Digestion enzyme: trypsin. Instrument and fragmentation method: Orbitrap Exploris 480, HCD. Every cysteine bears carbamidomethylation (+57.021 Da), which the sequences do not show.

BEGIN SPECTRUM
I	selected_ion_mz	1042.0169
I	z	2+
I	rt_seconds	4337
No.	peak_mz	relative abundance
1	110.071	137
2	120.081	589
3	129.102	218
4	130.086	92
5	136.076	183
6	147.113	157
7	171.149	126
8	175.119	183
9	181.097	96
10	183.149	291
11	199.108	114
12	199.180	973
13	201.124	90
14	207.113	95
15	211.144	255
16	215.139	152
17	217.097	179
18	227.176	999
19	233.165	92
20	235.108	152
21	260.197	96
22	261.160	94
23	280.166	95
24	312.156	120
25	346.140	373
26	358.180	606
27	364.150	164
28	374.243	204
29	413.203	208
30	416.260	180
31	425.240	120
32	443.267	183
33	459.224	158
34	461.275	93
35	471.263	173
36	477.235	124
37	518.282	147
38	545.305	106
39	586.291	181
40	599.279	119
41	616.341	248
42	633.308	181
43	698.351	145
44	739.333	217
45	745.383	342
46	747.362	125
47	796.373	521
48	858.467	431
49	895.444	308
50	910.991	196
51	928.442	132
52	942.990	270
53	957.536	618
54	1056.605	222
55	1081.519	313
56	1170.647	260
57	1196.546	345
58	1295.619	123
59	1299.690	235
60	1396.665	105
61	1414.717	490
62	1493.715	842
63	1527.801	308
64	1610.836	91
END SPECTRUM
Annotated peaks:
y1	147.113
y2	260.197
y4	518.282
y5	633.308
y6	796.373
y7	895.444
y8	1081.519
y9	1196.546
y10	1295.619
y11	1396.665
y12	1493.715
y12++	747.362
b2	227.176
b3	374.243
b4	461.275
y1-H2O	129.102
y1-NH3	130.086
b4-H2O	443.267
a2	199.180
int. PT-H2O	181.097
int. PT	199.108
int. TV	201.124
int. FS-CO	207.113
int. FS-H2O	217.097
int. IF-CO	233.165
int. FS	235.108
int. IF	261.160
int. FSE-H2O	346.140
int. FSE	364.150
int. PTVD	413.203
int. IFSE	477.235
int. PTVDW	599.279
int. PTVDWV	698.351
immonium F	120.081
immonium Y	136.076
Match: IIFSEPTVDWVYDEELK
Estimated confidence: 0.99
Not ruled out: none
Mods: none
Formula: C98H143N19O31
Calculated mass: 2082.0197 Da
Precursor error: -0.2 ppm
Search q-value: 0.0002
Neutral mass: 2082.019 Da